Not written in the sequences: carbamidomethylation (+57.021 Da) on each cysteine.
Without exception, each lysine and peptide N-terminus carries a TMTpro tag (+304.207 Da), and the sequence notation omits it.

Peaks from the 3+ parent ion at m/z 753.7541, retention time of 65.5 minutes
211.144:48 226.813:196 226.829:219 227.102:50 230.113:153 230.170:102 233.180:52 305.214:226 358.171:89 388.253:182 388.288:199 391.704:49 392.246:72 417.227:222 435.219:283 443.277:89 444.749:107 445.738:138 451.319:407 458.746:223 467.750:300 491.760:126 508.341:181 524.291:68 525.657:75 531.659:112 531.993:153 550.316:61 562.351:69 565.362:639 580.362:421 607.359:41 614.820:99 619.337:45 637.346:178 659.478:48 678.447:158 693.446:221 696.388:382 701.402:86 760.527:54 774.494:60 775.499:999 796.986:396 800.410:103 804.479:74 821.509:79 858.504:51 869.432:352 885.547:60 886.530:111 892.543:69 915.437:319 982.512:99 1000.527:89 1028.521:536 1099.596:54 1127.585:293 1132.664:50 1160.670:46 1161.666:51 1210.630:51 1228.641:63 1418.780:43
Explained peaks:
451.319  y1
508.341  y2
565.362  y3
678.447  y4
775.499  y5
388.253  y5^2
1132.664  y8
392.246  b1
550.316  b3
637.346  b4
800.410  b5
915.437  b6
1028.521  b7
1127.585  b8
1228.641  b9
886.530  y6-NH3
607.359  y9-H2O^2
619.337  b4-H2O
1210.630  b9-H2O
1000.527  a7
1099.596  a8
211.144  int PL
230.113  int TQ
358.171  int TQQ
305.214  tag ion
Call: STGSYS[+27.9949]LVTQQPLGGK
Probability: 0.80
Runners-up: STGSYSLVT[+27.9949]QQPLGGK (0.05)

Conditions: Enzyme used for proteolysis: trypsin. Acquisition instrument: Orbitrap Fusion Lumos.